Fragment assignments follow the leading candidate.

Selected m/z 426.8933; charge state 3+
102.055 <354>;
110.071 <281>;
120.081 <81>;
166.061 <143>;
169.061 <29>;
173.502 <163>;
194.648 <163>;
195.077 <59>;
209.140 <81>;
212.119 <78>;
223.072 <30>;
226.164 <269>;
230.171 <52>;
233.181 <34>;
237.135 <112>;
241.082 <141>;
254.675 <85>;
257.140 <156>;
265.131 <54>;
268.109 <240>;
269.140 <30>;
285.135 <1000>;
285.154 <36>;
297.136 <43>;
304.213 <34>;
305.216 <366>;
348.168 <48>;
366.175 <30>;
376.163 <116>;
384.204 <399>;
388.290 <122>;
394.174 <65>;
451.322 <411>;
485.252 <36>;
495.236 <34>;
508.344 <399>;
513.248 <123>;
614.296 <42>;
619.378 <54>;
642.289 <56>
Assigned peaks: 451.322: y1 +K(+304.21), 226.164: y1(2+), 508.344: y2 +G, 254.675: y2(2+), 285.135: b2 +FH, 384.204: b3 +V, 513.248: b4 +E, 642.289: b5 +E, 619.378: y3-H2O, 495.236: b4-H2O, 257.140: a2, 485.252: a4, 614.296: a5, 209.140: int(HV-CO), 237.135: int(HV), 102.055: immonium E, 110.071: immonium H, 120.081: immonium F, 305.216: intact tag
Interpretation: FHVEEEGK(+304.21) (99%)
Neutral mass: 1277.658 Da
Stretches of unproven order: F1-H2

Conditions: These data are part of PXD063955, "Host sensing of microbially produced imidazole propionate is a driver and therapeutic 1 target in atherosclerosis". Sample species: Mus musculus. Proteins were subjected to digestion with trypsin. Precursors were fragmented using HCD; instrument: Orbitrap Fusion.